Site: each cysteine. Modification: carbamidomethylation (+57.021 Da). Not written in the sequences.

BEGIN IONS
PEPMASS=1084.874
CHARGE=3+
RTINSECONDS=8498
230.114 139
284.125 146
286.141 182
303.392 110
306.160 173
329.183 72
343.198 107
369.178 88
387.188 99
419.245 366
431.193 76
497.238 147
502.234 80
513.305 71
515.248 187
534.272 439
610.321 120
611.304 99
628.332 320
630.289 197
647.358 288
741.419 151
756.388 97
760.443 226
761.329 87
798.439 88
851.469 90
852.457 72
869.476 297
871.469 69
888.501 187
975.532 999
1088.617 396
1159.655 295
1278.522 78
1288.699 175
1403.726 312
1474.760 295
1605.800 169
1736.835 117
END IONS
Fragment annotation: 306.160: y2+; 419.245: y3+; 534.272: y4+; 647.358: y5+; 760.443: y6+; 888.501: y7+; 975.532: y8+; 1088.617: y9+; 1159.655: y10+; 1288.699: y11+; 1403.726: y12+; 1474.760: y13+; 1605.800: y14+; 286.141: b3+; 387.188: b4+; 515.248: b5+; 628.332: b6+; 741.419: b7+; 798.439: b8+; 869.476: b9+; 871.469: y7-NH3+; 369.178: b4-H2O+; 497.238: b5-H2O+; 610.321: b6-H2O+; 611.304: b6-NH3+; 851.469: b9-H2O+; 852.457: b9-NH3+; 230.114: int. TQ; 284.125: int. PAD; 329.183: int. VTQ; 343.198: int. TQI; 431.193: int. PADF; 502.234: int. PADFA; 630.289: int. PADFAQ
Candidate: DAVTQILGAPADFAQM(ox)MADEAISQILDLMR at M+2 (90%); else DAVTQILGAPADFAQMM(ox)ADEAISQILDLMR at M+2 (10%)
Share of listed intensity explained: 93%
Protein match: 5,10-methenyltetrahydromethanopterin hydrogenase (hmd, Q6M0Z1)
Protein positions: 269-298
Organism: Methanococcus maripaludis

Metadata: The sample material stems from Methanococcus maripaludis. Sample conditions: strain: JJ (DSM 2067); genome: CP026606; material: cells; medium: McSe medium. Protease used: trypsin. Instrument and fragmentation method: Q Exactive, HCD.